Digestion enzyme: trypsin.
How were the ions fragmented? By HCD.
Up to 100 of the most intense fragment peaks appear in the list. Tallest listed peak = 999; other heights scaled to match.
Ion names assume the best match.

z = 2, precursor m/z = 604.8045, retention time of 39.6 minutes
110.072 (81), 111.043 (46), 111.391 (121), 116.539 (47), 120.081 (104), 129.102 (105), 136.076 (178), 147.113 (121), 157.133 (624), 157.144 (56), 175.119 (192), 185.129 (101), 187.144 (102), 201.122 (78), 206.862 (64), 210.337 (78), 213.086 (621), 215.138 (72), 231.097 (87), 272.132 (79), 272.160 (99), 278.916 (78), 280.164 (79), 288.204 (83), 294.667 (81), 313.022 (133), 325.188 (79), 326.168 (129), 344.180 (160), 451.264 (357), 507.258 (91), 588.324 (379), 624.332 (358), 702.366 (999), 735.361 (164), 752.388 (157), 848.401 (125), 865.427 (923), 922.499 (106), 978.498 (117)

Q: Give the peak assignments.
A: [(175.12, "y1 +R"), (288.20, "y2 +L"), (451.26, "y3 +Y"), (588.32, "y4 +H"), (294.67, "y4^2"), (702.37, "y5 +N"), (865.43, "y6 +Y"), (978.50, "y7 +L"), (231.10, "b2 +[+42.0106]-ST"), (344.18, "b3 +L"), (848.40, "y6-17"), (213.09, "b2-18"), (326.17, "b3-18"), (187.14, "internal-TL-28"), (215.14, "internal-TL"), (110.07, "H immonium"), (136.08, "Y immonium")]

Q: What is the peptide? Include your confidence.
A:
1. [+42.0106]-STLYNHYLR | confident, 99%